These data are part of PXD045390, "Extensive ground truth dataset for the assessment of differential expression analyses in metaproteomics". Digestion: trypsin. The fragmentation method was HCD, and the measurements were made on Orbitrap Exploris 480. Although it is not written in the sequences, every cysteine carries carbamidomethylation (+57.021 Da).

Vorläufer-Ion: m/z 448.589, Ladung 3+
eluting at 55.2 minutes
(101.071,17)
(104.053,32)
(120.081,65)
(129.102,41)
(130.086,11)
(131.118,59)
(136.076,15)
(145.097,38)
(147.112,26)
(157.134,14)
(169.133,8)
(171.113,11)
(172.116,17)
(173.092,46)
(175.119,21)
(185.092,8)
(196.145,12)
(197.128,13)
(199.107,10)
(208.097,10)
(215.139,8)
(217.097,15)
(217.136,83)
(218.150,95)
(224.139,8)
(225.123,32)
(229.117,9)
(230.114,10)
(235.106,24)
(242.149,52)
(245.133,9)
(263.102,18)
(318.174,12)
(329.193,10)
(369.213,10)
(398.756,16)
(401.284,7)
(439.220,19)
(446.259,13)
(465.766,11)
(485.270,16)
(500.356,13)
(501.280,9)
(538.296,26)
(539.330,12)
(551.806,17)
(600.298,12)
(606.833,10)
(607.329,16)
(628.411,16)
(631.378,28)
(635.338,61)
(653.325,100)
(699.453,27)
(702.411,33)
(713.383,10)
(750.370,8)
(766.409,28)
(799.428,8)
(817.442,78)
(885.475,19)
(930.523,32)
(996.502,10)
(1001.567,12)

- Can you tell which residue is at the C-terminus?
  Lysine (K)

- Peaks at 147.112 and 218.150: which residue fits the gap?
  Gap 71.038: alanine (A), residue mass 71.037.

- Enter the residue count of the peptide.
  Residues: 13.

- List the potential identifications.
  1. IQTAIDAGKLDAK, probability 0.99

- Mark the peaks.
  {"imm Q": 101.07, "y1-H2O": 129.10, "y1-NH3": 130.09, "y1": 147.11, "y2": 218.15, "b2-H2O": 224.14, "b2-NH3": 225.12, "b2": 242.15, "y4": 446.26, "y9²⁺": 465.77, "y10²⁺": 501.28, "y11²⁺": 551.81, "y12-H2O²⁺": 606.83, "y12-NH3²⁺": 607.33, "y6": 631.38, "y7": 702.41, "b7": 713.38, "y8-H2O": 799.43, "y8": 817.44, "y9": 930.52, "y10": 1001.57}
Probably co-isolated: TPAQVIIR, 2+, precursor 449.28. Ions: y1 175.12, b2 199.11, y3 401.28, y4 500.36, y5 628.41, y6 699.45